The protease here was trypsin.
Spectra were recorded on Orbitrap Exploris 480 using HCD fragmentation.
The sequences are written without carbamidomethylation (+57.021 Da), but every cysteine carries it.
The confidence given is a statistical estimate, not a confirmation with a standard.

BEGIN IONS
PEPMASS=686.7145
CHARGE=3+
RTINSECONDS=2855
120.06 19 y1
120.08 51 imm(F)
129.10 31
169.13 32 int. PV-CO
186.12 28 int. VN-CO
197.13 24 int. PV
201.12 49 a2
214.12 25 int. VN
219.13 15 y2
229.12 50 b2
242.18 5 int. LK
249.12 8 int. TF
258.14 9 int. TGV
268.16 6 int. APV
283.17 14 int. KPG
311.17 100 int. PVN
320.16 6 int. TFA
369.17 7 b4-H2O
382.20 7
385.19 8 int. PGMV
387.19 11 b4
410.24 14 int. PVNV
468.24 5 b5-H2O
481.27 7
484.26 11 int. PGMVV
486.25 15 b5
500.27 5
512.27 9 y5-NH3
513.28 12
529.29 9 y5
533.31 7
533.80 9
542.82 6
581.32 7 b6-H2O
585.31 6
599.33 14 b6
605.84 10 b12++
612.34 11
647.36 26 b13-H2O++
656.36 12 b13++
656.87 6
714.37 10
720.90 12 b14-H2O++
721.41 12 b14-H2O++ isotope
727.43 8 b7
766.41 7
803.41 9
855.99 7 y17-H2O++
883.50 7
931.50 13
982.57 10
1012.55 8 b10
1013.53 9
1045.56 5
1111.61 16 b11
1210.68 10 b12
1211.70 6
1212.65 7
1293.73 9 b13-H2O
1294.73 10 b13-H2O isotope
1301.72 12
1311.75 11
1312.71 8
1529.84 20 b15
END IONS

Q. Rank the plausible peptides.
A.
1) VETGVLKPGMVVTFAPVNVT [0.99]

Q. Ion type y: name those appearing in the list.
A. y1, y2 and y5.

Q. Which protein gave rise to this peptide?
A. Elongation factor 1-alpha 1 (EEF1A1, P68104), residues 267 to 286 (other genes whose proteins hold it: 1).

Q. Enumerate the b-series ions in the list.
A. b2, b4, b5, b6, b7, b10, b11, b12, b13 and b15.

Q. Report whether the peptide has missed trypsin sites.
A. None present.